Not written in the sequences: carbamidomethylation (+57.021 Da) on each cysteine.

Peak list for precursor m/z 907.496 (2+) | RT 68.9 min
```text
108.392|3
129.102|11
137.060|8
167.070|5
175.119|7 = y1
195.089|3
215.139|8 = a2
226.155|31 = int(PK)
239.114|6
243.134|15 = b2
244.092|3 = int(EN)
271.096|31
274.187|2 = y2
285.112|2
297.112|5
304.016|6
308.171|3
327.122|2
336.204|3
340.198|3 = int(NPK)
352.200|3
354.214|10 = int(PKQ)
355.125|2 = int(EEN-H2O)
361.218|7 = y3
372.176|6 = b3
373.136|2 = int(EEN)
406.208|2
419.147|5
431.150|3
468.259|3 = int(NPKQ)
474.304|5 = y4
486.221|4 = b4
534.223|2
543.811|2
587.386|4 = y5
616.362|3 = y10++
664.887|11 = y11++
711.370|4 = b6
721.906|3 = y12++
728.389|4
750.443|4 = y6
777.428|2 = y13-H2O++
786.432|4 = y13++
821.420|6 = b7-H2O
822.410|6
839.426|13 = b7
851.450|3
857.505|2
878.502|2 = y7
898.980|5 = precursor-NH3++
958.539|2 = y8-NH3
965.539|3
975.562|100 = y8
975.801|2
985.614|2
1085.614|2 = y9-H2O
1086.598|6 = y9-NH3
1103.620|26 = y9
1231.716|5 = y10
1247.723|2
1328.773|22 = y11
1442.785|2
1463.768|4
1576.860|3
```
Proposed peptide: IEENPKQPQYIISVR (very strong)
Modifications: none | Elemental formula: C81H132N22O25 | Theoretical neutral mass: 1812.9734 Da | Share of listed intensity explained: 70% | Cleavages seen: 13 of 14

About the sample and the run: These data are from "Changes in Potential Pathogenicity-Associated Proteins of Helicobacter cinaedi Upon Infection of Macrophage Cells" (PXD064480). The sample analysed here came from Helicobacter cinaedi CCUG 18818 = ATCC BAA-847. The sample: strain: ATCC BAA-847. Cleavage enzyme: trypsin. Acquired on Q Exactive HF.